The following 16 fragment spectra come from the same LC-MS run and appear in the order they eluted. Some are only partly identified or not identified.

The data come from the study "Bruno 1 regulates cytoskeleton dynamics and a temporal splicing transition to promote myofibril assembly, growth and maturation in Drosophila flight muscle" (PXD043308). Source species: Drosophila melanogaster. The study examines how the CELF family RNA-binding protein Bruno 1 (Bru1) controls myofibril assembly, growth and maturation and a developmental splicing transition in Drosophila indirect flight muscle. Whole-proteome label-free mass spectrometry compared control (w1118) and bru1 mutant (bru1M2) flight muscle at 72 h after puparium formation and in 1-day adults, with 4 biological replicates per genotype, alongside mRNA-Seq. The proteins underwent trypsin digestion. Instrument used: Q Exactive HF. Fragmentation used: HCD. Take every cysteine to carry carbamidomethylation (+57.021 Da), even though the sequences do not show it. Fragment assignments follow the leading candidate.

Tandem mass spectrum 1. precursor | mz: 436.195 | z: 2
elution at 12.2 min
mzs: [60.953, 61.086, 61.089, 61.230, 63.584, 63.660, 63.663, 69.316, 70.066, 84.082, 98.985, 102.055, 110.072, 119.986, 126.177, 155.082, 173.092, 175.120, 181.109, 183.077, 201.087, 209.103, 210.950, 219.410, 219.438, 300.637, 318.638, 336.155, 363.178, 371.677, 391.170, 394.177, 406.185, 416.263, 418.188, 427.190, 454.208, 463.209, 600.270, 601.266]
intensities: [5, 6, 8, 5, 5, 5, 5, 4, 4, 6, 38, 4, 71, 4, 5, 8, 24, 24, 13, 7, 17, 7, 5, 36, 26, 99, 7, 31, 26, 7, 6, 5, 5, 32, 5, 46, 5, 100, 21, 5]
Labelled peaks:
- y1 +R, 175.12
- y3 +CA, 406.19
- y4 +G, 463.21
- y5 +H, 600.27
- y5++, 300.64
- y6++ +A, 336.16
- y7++ +A, 371.68
- b2 +EA, 201.09
- b2-H2O, 183.08
- b4-H2O, 391.17
- a1, 102.06
- a2, 173.09
- precursor-H2O++, 427.19
- int AH-CO, 181.11
- int AH, 209.10
- imm H, 110.07
First choice: EAAHGCAR
Confidence: firm, 99%
Could also be: none

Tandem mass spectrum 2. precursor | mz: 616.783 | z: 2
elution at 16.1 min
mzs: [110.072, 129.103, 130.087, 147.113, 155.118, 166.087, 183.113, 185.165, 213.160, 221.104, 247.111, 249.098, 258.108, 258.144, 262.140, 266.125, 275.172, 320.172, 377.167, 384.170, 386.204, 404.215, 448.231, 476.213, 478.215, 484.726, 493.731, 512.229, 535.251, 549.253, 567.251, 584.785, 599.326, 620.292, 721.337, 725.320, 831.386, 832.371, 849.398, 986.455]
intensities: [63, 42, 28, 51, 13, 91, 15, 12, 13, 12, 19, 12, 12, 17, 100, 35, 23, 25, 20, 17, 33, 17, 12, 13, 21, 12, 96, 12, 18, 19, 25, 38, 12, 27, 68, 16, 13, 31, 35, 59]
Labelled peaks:
- y1 +K, 147.11
- y2 +D, 262.14
- y3 +D, 377.17
- y4 +T, 478.22
- y5 +A, 549.25
- y6 +A, 620.29
- y7 +T, 721.34
- y8 +Q, 849.40
- y9 +H, 986.46
- y9++, 493.73
- y10++ +M[Oxidation], 567.25
- b2 +VM[Oxidation], 247.11
- b3 +H, 384.17
- b4 +Q, 512.23
- y1-H2O, 129.10
- y1-NH3, 130.09
- y5-H2O++, 266.13
- y8-H2O, 831.39
- y8-NH3, 832.37
- y9-H2O++, 484.73
- y10-CH4SO++, 535.25
- b2-CH4SO, 183.11
- b3-CH4SO, 320.17
- b4-CH4SO, 448.23
- precursor-CH4SO++, 584.79
- imm H, 110.07
First choice: VM[Oxidation]HQTAATDDK
Confidence: firm, 99%
Could also be: none

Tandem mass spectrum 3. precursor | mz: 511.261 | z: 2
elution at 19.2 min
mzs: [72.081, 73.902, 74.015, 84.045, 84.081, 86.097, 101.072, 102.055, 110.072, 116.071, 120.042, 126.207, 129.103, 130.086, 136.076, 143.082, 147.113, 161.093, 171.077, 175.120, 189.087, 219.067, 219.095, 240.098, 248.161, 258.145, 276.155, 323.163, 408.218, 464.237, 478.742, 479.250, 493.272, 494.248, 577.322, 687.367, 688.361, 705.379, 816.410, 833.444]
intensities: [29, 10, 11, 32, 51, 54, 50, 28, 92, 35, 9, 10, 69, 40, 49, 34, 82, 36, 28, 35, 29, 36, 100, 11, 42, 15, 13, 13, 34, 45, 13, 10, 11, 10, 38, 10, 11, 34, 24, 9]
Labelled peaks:
- y1 +K, 147.11
- y2 +T, 248.16
- y4 +SE, 464.24
- y5 +L, 577.32
- y6 +Q, 705.38
- y7 +Q, 833.44
- b2 +ST, 189.09
- y1-H2O, 129.10
- y1-NH3, 130.09
- y6-H2O, 687.37
- y7-NH3, 816.41
- y7-H2O++, 408.22
- b2-H2O, 171.08
- a2, 161.09
- imm E-H2O, 84.05
- imm K-NH3, 84.08
- imm L/I, 86.10
- imm Q, 101.07
- imm E, 102.06
First choice: STQQLSETK
Confidence: firm, 99%
Could also be: none

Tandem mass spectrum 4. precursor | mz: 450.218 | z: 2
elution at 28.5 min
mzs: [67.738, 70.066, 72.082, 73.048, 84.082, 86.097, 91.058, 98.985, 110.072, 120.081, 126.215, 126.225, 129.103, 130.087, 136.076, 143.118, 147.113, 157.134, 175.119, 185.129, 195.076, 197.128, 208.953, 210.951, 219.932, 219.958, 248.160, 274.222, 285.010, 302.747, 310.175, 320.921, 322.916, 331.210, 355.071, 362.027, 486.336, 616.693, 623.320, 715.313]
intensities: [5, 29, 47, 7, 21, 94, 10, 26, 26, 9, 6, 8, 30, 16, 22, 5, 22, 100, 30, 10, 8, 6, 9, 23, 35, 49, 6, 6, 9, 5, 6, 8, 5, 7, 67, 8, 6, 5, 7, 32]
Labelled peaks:
- y1 +K, 147.11
- y2 +Y, 310.18
- y6, 715.31
- b2 +AI, 185.13
- y1-H2O, 129.10
- y1-NH3, 130.09
- a2, 157.13
- imm K-NH3, 84.08
- imm L/I, 86.10
- imm Y, 136.08
First choice: AIGCSTYK
Confidence: good, 90%
Could also be: none

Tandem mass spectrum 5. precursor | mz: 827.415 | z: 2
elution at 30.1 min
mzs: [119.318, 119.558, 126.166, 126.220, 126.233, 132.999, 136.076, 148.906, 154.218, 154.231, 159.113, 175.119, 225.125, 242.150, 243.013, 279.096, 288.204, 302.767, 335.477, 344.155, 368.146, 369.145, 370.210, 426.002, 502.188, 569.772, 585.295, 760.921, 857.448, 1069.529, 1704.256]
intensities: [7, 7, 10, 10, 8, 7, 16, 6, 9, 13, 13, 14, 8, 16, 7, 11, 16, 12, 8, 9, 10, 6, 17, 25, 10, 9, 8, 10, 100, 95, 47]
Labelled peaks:
- y1 +R, 175.12
- y7, 857.45
- y9 +PD, 1069.53
- b2 +LQ, 242.15
- b3 +Q, 370.21
- b5 +SQ, 585.30
- b2-NH3, 225.13
- int QQS, 344.16
First choice: LQQSQPDPAEEQKR
Confidence: good, 90%
Could also be: none

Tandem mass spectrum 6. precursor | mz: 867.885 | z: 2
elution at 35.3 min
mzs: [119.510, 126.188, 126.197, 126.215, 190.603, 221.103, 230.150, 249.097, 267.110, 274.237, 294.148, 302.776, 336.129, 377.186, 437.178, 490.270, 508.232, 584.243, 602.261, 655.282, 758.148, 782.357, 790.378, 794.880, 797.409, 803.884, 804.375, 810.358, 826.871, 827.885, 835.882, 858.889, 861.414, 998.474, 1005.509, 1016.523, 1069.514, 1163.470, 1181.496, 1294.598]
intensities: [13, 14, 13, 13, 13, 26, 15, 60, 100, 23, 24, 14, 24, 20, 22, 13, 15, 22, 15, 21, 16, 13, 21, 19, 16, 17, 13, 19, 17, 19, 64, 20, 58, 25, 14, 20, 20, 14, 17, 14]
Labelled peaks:
- y2 +M[Oxidation]K, 294.15
- b2 +EH, 267.11
- b5 +STF, 602.26
- b7 +AH, 810.36
- b11, 1181.50
- b12 +L, 1294.60
- y2-CH4SO, 230.15
- y3-CH4SO, 377.19
- y4-CH4SO, 490.27
- y7-CH4SO, 790.38
- y8-CH4SO, 861.41
- y9-CH4SO, 998.47
- y10-CH4SO, 1069.51
- b2-H2O, 249.10
- b3-H2O, 336.13
- b4-H2O, 437.18
- b5-H2O, 584.24
- b6-H2O, 655.28
- b11-H2O, 1163.47
- a7, 782.36
- precursor-CH4SO++, 835.88
- precursor-H2O++, 858.89
First choice: EHSTFAHAGQDLM[Oxidation]M[Oxidation]K
Confidence: good, 90%
Could also be: none

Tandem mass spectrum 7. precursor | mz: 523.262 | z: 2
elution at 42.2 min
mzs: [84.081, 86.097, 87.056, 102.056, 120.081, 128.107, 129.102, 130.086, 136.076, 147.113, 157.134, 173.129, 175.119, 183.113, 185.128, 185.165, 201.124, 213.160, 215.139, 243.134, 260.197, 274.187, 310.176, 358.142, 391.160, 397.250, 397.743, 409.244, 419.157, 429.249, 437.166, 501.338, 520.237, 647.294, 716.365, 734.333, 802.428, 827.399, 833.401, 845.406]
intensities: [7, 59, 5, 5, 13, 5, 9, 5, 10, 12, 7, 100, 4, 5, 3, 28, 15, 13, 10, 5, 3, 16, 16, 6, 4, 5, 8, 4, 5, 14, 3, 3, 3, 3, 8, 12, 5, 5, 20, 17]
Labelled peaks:
- y1 +K, 147.11
- y2 +Y, 310.18
- y3 +V, 409.24
- y6 +GSY, 716.37
- y7 +E, 845.41
- b2 +SI, 201.12
- y1-H2O, 129.10
- y1-NH3, 130.09
- y7-H2O, 827.40
- b2-H2O, 183.11
- a2, 173.13
- int IE-CO, 215.14
- int IE, 243.13
- int EGSY, 437.17
- imm K-NH3, 84.08
- imm L/I, 86.10
- imm E, 102.06
- imm Y, 136.08
First choice: SIEGSYVYK
Confidence: firm, 99%
Could also be: none

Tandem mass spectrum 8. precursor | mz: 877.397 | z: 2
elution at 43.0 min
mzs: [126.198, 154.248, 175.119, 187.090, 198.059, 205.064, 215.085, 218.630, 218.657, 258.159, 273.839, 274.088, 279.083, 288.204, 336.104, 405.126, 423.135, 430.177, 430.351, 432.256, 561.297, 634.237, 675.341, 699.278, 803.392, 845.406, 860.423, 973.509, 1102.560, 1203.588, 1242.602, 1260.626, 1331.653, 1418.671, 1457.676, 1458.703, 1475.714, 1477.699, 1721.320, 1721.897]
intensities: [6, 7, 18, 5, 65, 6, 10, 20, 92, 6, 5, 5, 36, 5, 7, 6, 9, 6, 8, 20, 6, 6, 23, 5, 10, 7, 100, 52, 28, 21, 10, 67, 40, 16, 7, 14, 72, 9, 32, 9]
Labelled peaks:
- y1 +R, 175.12
- y2 +L, 288.20
- y4 +GS, 432.26
- y5 +E, 561.30
- y6 +N, 675.34
- y7 +Q, 803.39
- y8 +G, 860.42
- y9 +I, 973.51
- y10 +E, 1102.56
- y11 +T, 1203.59
- y12 +G, 1260.63
- y13 +A, 1331.65
- y14 +S, 1418.67
- y15 +G, 1475.71
- b2 +MM[Oxidation], 279.08
- b3 +G, 336.10
- b4 +S, 423.14
- y12-H2O, 1242.60
- y15-H2O, 1457.68
- y15-NH3, 1458.70
- b2-CH4SO, 215.09
- b4-H2O, 405.13
- b5-CH4SO, 430.18
- b7-H2O, 634.24
- int M[Oxidation]G, 205.06
First choice: MM[Oxidation]GSAGTEIGQNEGSLR
Confidence: tentative, 60%
Could also be: M[Oxidation]MGSAGTEIGQNEGSLR, tentative, 40%
The fragments leave the site open.

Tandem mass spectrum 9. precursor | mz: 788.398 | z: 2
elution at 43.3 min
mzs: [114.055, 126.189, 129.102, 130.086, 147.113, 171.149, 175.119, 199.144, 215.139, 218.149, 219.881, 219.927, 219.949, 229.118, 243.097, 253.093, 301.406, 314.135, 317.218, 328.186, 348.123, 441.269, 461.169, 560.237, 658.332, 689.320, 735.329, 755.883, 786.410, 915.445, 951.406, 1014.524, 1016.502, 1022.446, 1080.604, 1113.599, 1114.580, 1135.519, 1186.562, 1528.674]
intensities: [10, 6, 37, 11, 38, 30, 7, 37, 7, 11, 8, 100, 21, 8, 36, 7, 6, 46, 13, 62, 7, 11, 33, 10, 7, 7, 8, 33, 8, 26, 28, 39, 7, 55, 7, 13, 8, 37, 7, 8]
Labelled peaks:
- y1 +K, 147.11
- y6, 735.33
- y8 +TD, 951.41
- y9 +A, 1022.45
- y10 +L, 1135.52
- y12++ +EI, 689.32
- b2 +VV, 199.14
- b3 +E, 328.19
- b4 +I, 441.27
- b11, 1186.56
- y1-H2O, 129.10
- y1-NH3, 130.09
- a2, 171.15
First choice: VVEILATDDDDRSK
Confidence: firm, 99%
Could also be: none

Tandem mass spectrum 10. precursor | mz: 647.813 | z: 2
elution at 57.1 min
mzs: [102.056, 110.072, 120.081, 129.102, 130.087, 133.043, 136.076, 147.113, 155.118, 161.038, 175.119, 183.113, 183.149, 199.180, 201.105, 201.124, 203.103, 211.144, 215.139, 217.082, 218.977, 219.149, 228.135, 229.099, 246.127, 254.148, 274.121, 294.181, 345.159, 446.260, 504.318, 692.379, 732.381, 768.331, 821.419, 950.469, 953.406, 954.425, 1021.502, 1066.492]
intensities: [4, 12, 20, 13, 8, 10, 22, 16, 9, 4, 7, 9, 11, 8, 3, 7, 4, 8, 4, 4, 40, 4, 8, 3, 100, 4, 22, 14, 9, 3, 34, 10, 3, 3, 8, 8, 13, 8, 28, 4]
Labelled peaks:
- y1 +K, 147.11
- y2 +F, 294.18
- y4 +PI, 504.32
- y6 +GM, 692.38
- y7 +E, 821.42
- y8 +E, 950.47
- y9 +A, 1021.50
- b2 +CI, 274.12
- b3 +A, 345.16
- y1-H2O, 129.10
- y1-NH3, 130.09
- a1, 133.04
- a2, 246.13
- int PI-CO, 183.15
- int MP-CO, 201.11
- int PI, 211.14
- int MP, 229.10
- imm E, 102.06
- imm F, 120.08
First choice: CIAEEGMPIFK
Confidence: firm, 99%
Could also be: none

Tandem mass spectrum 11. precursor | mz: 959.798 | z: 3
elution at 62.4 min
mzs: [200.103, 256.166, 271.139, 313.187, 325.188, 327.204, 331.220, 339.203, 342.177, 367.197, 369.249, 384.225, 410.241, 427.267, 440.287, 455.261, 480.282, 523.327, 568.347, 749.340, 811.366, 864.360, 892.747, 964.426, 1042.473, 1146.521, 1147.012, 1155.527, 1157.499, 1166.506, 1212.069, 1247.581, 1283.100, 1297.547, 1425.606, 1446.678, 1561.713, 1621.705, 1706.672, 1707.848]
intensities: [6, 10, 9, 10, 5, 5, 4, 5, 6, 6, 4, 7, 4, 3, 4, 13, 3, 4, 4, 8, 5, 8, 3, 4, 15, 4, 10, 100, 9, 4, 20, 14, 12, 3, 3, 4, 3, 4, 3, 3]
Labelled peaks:
- y2 +RR, 331.22
- y5 +CEE, 749.34
- y6 +D, 864.36
- y15++, 964.43
- y17++ +GV, 1042.47
- y19++ +PE, 1155.53
- y20++ +L, 1212.07
- y21++ +A, 1247.58
- y22++ +A, 1283.10
- b3 +LAQ, 313.19
- b4 +A, 384.23
- b5 +A, 455.26
- b6 +L, 568.35
- y19-H2O++, 1146.52
- y19-NH3++, 1147.01
- b4-NH3, 367.20
- a5, 427.27
- int AQ, 200.10
- int AAL, 256.17
- int AQA, 271.14
- int AQAA, 342.18
First choice: LAQAALPEGVSLQVQEYTDDCEERR
Confidence: good, 90%
Could also be: none

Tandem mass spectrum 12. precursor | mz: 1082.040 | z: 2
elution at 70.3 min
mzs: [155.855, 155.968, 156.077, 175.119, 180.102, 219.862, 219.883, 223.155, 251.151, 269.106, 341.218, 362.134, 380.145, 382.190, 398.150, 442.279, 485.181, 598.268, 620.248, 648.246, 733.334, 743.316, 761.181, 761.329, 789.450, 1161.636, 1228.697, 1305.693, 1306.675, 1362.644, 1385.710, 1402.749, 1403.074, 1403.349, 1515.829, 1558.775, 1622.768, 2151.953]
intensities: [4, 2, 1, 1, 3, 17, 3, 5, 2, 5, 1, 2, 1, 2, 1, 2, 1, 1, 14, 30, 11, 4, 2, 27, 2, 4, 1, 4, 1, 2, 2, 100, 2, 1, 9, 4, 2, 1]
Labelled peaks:
- y1 +R, 175.12
- y4 +GPL, 442.28
- y7 +FTV, 789.45
- y10 +PFQ, 1161.64
- y12 +GS, 1305.69
- y13 +P, 1402.75
- y14 +I, 1515.83
- b3 +YSE, 380.15
- b5 +MH, 648.25
- b6 +I, 761.33
- y13-NH3, 1385.71
- b3-H2O, 362.13
- b6-H2O, 743.32
- a5, 620.25
- a6, 733.33
- int HI-CO, 223.16
- int HI, 251.15
- int MH, 269.11
- int MHI, 382.19
- int EMH, 398.15
- int SEMH, 485.18
First choice: YSEMHIPGSPFQFTVGPLR
Confidence: good, 90%
Could also be: none

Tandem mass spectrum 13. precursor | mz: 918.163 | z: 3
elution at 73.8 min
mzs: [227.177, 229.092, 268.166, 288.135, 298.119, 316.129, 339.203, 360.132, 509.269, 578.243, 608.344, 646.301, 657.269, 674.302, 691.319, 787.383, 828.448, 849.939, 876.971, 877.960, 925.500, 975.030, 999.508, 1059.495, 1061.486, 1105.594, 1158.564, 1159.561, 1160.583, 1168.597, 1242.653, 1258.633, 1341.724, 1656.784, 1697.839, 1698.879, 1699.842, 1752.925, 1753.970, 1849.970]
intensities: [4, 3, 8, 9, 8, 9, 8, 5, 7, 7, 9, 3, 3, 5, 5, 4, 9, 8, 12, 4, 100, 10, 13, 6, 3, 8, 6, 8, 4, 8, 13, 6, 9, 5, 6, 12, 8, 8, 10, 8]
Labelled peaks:
- y9, 1105.59
- y10 +H, 1242.65
- y11 +V, 1341.72
- y15++, 828.45
- y16 +P, 1752.93
- y16++, 876.97
- y17 +P, 1849.97
- y17++, 925.50
- y18++ +V, 975.03
- b5, 578.24
- b6 +L, 691.32
- b3-NH3, 316.13
- b6-NH3, 674.30
- b7-NH3, 787.38
- int LI, 227.18
- int NN, 229.09
- int NNM, 360.13
- int PPGSGI, 509.27
First choice: AFNNMLIVPPGSGIVHQVNLEYLAR
Confidence: good, 90%
Could also be: none

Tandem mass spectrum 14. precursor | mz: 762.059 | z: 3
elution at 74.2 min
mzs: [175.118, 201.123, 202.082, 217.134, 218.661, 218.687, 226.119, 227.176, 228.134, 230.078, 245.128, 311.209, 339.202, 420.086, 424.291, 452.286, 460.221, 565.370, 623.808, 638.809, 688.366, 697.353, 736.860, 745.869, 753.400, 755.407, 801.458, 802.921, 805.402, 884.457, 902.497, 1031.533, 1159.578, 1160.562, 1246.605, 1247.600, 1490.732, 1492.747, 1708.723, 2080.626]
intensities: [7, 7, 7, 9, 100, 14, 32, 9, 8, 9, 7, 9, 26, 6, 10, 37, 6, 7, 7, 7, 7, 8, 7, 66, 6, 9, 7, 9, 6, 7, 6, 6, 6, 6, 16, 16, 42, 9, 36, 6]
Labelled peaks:
- y6, 755.41
- y7 +E, 884.46
- y10 +GAF, 1159.58
- y11 +S, 1246.61
- y11++, 623.81
- y13 +PF, 1490.73
- y13++, 745.87
- b2 +ND, 230.08
- y13-H2O++, 736.86
- a2, 202.08
- int PGA, 226.12
- int PGAL, 339.20
- int PGALL, 452.29
- int PFSGA, 460.22
- int PGALLI, 565.37
- y11 13C, 1247.60
First choice: NDPGALLIPFSGAFEHQLTEK
Confidence: good, 90%
Could also be: none

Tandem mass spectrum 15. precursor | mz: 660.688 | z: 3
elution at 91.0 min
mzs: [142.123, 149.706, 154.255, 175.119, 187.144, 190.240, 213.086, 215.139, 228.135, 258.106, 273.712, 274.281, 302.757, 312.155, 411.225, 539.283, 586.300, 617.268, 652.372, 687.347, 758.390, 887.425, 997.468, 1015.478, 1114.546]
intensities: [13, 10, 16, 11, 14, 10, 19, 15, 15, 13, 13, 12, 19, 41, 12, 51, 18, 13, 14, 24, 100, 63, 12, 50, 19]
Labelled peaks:
- y1 +R, 175.12
- y4 +TYF, 586.30
- y5 +T, 687.35
- y6 +A, 758.39
- y7 +E, 887.43
- y8 +Q, 1015.48
- y9 +V, 1114.55
- b2 +IT, 215.14
- y8-H2O, 997.47
- a2, 187.14
- int PD, 213.09
- int VQ, 228.14
- int QE, 258.11
- int PDV, 312.16
- int PDVV, 411.23
- int PDVVGA, 539.28
First choice: ITPDVVGAIVQEATTYFR
Confidence: good, 90%
Could also be: none

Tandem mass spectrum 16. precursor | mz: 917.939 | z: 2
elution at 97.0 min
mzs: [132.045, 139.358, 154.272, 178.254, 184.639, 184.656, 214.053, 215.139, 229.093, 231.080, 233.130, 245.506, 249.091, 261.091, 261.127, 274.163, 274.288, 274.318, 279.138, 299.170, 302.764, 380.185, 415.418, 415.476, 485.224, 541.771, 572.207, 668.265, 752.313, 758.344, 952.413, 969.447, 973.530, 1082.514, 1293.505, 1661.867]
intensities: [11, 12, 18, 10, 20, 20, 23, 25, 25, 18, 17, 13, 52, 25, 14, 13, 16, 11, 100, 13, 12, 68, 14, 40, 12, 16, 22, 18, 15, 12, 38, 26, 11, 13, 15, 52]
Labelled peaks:
- y2 +M[Oxidation]L, 279.14
- y3 +T, 380.19
- b2 +NN, 229.09
- b5 +NND, 572.21
- b9, 969.45
- b10 +I, 1082.51
- y2-CH4SO, 215.14
- y2-H2O, 261.13
- b6-NH3, 668.27
- b9-NH3, 952.41
- int NAI, 299.17
First choice: NNNNDIVNAIMELTM[Oxidation]L
Confidence: good, 90%
Could also be: none